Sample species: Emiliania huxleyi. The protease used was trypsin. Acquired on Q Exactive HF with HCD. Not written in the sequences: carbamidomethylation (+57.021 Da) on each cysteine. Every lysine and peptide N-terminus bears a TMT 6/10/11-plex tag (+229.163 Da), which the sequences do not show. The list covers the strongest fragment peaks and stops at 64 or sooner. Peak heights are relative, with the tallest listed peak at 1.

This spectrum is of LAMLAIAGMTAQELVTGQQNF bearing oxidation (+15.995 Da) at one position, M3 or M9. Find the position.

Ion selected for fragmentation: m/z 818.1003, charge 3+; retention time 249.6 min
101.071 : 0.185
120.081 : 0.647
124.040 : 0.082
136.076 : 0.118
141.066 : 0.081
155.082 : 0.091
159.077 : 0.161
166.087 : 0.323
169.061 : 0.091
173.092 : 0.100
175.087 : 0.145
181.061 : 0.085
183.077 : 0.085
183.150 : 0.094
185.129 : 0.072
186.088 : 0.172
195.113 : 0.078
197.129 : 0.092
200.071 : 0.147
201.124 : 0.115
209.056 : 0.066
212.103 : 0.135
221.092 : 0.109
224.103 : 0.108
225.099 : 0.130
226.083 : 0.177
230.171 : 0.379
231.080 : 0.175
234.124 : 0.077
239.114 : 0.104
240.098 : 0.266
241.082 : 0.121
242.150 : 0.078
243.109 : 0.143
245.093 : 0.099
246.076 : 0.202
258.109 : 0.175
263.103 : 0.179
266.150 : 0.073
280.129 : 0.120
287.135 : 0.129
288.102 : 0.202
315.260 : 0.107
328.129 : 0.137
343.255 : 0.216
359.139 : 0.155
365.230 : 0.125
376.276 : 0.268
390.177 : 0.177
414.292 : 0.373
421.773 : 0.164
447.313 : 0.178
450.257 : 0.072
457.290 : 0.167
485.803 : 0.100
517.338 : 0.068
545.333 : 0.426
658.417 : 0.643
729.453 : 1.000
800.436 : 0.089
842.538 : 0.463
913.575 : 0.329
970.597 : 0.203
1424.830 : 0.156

The answer is M9, corresponding to LAMLAIAGM[+15.9949]TAQELVTGQQNF. The evidence from b4 at 658.417, b5 at 729.453 and b6 at 842.538 fits M9 and not M3.

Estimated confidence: high, 99%
Peak annotations:
- b5, 729.45
- F immonium, 120.08
- b4, 658.42
- b6, 842.54
- b3, 545.33
- cleaved tag, 230.17
- b2, 414.29
- b7, 913.58
- y1, 166.09
- int(QE-H2O), 240.10
- b1, 343.26
- b8, 970.60
- Q immonium, 101.07
- y2-NH3, 263.10
- y3-H2O, 390.18
- int(QE), 258.11
- int(GQ), 186.09
- int(TG), 159.08
- int(QN), 243.11
- int(TGQ), 287.14
- y2, 280.13
- int(VT), 201.12
- a1, 315.26
- int(TA), 173.09
- int(TA-H2O), 155.08
- int(TG-H2O), 141.07
- int(IAG), 242.15
- int(LA), 185.13
- a3, 517.34